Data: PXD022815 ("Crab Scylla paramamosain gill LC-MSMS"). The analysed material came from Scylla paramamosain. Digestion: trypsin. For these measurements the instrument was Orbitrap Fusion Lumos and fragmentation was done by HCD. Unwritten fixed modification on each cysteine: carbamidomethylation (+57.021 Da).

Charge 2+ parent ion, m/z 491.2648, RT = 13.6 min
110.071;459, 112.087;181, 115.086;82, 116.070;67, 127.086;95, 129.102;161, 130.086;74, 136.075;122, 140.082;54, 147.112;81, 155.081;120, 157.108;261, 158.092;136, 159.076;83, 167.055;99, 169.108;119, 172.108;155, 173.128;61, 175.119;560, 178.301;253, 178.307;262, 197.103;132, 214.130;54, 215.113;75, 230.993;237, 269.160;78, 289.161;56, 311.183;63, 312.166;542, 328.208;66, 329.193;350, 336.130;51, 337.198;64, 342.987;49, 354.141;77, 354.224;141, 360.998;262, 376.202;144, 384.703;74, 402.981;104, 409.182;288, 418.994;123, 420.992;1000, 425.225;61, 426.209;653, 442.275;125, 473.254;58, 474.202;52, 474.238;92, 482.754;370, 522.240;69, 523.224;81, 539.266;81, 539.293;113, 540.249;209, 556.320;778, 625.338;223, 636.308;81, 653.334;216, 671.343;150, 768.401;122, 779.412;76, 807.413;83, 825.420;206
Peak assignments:
112.087 Imm-R-NH3
127.086 int GP-CO
155.081 int GP
157.108 y1-H2O
158.092 y1-NH3
175.119 y1
197.103 b2-NH3
214.130 b2
215.113 y2-NH3
311.183 b3
312.166 y3-NH3
329.193 y3
384.703 y7++
409.182 b4-NH3
426.209 b4
442.275 y4
482.754 parent-NH3++
522.240 b5-H2O
523.224 b5-NH3
539.293 y5-NH3
540.249 b5
556.320 y5
625.338 a6
636.308 b6-NH3
653.334 b6
671.343 y6
768.401 y7
779.412 a8
807.413 b8
825.420 y8
Best hit: RGPN(+0.98)NLPGR
Confidence in the match: firm
PTMs: deamidation on N4; Calculated monoisotopic mass: 980.5152 Da; Matched intensity: 57%; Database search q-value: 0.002; Observed mass: 980.515 Da; Order not fixed by the main ion series: P7-G8